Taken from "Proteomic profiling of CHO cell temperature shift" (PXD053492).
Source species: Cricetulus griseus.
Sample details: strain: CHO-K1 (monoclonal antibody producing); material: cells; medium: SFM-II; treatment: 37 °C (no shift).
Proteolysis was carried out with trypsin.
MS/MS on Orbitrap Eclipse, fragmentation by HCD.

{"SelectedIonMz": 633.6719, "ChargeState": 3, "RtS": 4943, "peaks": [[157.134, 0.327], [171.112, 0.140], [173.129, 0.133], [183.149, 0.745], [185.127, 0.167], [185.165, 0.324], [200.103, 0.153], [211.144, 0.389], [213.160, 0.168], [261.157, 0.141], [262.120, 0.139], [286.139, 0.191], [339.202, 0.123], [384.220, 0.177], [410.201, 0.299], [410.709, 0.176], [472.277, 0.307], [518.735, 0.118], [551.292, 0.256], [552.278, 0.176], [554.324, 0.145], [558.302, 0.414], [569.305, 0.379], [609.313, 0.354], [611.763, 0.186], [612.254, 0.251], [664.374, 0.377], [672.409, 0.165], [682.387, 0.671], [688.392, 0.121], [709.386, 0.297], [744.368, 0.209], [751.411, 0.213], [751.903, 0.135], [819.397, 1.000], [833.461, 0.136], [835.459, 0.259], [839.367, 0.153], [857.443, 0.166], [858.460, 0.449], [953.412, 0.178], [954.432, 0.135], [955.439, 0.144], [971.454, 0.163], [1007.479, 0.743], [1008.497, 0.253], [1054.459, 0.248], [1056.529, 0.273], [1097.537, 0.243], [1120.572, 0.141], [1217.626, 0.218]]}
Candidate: QAALGAGLPISTPC(cam)TTVNK [good]
Precursor mass error: +0.4 ppm | Bonds covered: 8 of 18 | Order not fixed by the main ion series: Q1-A2, A3-L4, G5-G7, S11-T12, P13-V17, N18-K19
What each peak is: 200.103 b2; 261.157 y2; 286.139 internal STP; 339.202 internal AGLP; 384.220 b4; 410.201 y7^2; 551.292 b7-18; 552.278 b7-17; 569.305 b7; 609.313 y11^2; 664.374 b8-18; 682.387 b8; 819.397 y7; 1007.479 y9; 1120.572 y10; 1217.626 y11